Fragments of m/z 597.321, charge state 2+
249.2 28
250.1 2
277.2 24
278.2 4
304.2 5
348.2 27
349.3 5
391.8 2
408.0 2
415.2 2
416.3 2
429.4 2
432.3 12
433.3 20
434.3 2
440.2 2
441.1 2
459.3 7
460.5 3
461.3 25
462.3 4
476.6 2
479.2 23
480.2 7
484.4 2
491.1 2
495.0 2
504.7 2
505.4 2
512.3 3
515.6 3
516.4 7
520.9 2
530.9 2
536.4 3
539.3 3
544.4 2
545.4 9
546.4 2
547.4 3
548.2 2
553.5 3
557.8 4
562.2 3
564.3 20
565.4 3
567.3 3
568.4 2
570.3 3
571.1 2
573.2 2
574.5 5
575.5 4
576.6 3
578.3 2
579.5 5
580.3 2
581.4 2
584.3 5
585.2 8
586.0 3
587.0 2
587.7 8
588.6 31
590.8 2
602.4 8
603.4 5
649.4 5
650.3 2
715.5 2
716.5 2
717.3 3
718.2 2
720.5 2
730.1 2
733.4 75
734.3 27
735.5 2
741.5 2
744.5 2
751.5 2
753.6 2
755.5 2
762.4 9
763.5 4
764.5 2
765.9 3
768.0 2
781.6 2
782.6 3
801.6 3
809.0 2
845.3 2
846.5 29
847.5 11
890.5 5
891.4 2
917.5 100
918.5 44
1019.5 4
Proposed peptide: YIAIMGLQER
Confidence in the match: 99%
Mods: none
Share of listed intensity explained: 70%
Bond coverage: 8 of 9
Identified fragments: 249.2 is a2, 277.2 is b2, 304.2 is y2, 348.2 is b3, 432.3 is y3, 433.3 is a4, 461.3 is b4, 462.3 is b4+i, 545.4 is y4, 546.4 is y4+i, 564.3 is a5, 584.3 is y5-H2O, 588.6 is precursor-H2O²⁺, 602.4 is y5, 649.4 is b6, 650.3 is b6+i, 733.4 is y6, 734.3 is y6+i, 762.4 is b7, 763.5 is b7+i, 846.5 is y7, 847.5 is y7+i, 890.5 is b8, 891.4 is b8+i, 917.5 is y8, 918.5 is y8+i, 1019.5 is b9

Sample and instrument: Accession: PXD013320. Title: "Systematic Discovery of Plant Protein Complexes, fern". The sample under study is from Ceratopteris richardii. Sample details: run type: fraction series; material: frond extract; extract: native extract, size exclusion chromatography. Digest: trypsin. Acquisition instrument: Orbitrap Fusion. The fragment scans are low resolution (about ±0.5 m/z).